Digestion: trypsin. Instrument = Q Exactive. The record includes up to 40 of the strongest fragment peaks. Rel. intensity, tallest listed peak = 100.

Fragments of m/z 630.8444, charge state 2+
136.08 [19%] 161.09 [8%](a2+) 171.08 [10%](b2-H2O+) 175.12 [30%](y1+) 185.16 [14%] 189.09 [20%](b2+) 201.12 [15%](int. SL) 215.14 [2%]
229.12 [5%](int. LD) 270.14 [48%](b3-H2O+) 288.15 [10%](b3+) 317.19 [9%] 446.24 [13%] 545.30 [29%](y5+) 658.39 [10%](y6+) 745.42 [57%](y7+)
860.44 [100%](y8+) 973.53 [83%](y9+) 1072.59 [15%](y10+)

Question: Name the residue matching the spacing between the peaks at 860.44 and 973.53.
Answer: Spacing 113.09 -> leucine or isoleucine (L/I), residue mass 113.08.

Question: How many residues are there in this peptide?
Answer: 12 residues.

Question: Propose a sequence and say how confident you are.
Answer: TSVLDSLAEVAR
Match confidence: 99%
Other contenders: none in contention